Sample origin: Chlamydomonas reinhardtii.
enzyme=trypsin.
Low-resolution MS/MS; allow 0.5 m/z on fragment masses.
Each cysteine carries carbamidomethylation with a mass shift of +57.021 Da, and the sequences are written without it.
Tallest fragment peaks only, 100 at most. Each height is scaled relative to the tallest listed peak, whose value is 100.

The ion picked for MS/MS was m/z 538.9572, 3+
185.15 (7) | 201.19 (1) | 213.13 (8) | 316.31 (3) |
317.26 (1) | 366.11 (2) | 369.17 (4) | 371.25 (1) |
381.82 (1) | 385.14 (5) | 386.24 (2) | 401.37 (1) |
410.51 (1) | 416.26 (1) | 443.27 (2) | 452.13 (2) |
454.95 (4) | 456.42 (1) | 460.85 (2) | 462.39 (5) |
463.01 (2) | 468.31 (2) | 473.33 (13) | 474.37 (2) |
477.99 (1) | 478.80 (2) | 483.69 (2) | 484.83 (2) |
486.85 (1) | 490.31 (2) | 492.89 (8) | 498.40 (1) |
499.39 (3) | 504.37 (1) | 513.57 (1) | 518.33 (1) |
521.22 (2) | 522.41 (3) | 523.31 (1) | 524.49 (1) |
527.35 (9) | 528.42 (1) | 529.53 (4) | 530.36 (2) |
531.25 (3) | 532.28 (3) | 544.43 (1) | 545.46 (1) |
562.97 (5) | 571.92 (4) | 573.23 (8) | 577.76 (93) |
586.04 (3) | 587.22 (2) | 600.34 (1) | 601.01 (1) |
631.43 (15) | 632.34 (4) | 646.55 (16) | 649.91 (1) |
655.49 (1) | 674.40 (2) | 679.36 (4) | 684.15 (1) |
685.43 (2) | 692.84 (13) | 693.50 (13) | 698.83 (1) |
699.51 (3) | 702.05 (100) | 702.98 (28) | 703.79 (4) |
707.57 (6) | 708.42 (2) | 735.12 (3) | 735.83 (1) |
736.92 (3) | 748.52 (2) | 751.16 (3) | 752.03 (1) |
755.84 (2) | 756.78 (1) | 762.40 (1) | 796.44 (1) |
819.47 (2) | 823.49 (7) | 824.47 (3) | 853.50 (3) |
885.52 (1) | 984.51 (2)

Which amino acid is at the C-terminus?
K = lysine.

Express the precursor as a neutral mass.
The neutral mass is 1613.850 Da, from (m/z − 1.00728) × 3.

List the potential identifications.
LVPHTFTGMSAGVAVK
Match confidence: confident
Other contenders: none found

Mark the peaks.
473.33: y5, 631.43: y7, 819.47: y9, 702.05: y14++, 213.13: b2, 853.50: b8, 492.89: b9++, 571.92: b11++, 685.43: b14++, 735.12: b15++, 692.84: y14-H2O++, 185.15: a2, 527.35: y6-NH3 or b10-H2O++, 474.37: y5 M+1, 632.34: y7 M+1

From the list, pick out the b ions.
b2, b8, b9, b11, b14 and b15.

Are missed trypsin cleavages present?
Zero missed sites.

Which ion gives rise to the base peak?
The ion observed at m/z 702.05 is y14++. It represents the last 14 residues (PHTFTGMSAGVAVK), charge 2+.